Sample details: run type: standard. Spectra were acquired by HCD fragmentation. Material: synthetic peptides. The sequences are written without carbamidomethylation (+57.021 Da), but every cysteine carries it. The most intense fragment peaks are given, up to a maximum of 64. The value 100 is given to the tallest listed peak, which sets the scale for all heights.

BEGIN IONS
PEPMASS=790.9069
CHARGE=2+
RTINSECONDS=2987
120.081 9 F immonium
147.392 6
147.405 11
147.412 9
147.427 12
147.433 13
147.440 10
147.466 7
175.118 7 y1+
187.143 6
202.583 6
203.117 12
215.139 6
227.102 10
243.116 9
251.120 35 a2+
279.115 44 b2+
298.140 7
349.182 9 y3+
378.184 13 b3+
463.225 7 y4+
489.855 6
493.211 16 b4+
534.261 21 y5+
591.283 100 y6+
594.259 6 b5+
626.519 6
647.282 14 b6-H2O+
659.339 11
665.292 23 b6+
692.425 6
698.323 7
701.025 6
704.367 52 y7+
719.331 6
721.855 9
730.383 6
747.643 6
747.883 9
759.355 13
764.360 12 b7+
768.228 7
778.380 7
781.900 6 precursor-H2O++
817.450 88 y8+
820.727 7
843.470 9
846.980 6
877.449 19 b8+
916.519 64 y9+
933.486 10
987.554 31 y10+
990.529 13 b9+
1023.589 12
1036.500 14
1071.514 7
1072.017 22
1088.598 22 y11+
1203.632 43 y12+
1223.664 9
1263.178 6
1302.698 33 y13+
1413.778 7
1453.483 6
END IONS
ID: FMVDTAVLLGANSSR
Match confidence: firm
Formula: C68H113N19O22S | Calculated mass: 1579.8028 Da | Share of listed intensity explained: 67% | Residues whose order the peaks leave open: F1-M2